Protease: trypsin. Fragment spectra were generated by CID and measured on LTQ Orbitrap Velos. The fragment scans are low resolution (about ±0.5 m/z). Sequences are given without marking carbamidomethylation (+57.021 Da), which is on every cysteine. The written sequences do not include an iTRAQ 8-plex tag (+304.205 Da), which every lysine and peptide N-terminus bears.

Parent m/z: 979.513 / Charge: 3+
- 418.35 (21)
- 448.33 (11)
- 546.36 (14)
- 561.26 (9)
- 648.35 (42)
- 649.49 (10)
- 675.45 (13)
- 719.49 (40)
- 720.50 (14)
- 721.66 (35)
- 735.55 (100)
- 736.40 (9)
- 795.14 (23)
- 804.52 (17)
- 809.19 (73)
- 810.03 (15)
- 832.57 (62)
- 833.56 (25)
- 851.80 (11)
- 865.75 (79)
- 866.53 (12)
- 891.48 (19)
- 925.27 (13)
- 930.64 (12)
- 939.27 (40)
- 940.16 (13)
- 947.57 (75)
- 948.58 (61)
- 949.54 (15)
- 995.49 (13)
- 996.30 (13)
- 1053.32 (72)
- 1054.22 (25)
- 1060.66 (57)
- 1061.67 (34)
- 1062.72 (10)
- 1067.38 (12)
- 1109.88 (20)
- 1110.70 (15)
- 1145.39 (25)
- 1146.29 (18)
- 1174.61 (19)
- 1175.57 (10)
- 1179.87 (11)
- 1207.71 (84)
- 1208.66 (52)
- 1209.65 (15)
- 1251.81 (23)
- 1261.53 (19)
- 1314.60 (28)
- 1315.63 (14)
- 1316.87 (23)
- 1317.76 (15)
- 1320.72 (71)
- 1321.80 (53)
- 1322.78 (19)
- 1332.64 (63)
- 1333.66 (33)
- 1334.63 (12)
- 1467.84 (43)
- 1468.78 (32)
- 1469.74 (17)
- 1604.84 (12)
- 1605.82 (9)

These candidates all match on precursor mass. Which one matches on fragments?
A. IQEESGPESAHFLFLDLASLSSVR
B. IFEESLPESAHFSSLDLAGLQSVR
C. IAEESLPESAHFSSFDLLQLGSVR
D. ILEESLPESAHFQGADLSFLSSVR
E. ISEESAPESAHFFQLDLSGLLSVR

Best fit: A
b and y ions matched: 30 for A, 2 for B, 8 for C, 5 for D and 6 for E.

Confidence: high, 99%
Explained peaks: 735.55 [b11++]; 1207.71 [y11]; 865.75 [b13++]; 947.57 [y9]; 809.19 [b12++]; 1053.32 [b16++]; 1320.72 [y12]; 1332.64 [b10 or b22++]; 832.57 [y8]; 1060.66 [y10]; 1321.80 [y12 isotope]; 1208.66 [y11 isotope]; 1467.84 [y13]; 648.35 [y6]; 939.27 [b14++]; 719.49 [y7]; 1061.67 [y10 isotope]; 1468.78 [y13 isotope]; 1314.60 [b10-H2O]; 1145.39 [b18++]; 833.56 [y8 isotope]; 418.35 [b1]; 1109.88 [b17++]; 1261.53 [b9]; 1174.61 [b8]; 891.48 [b5]; 804.52 [b4]; 720.50 [y7 isotope]; 546.36 [b2]; 675.45 [b3]; 995.49 [b15++ or y18++]; 1604.84 [y14]; 1067.38 [y20++]; 448.33 [y4]; 1179.87 [b19-H2O++]; 649.49 [y6 isotope]; 1175.57 [b8 isotope]; 561.26 [y5]; 1605.82 [y14 isotope]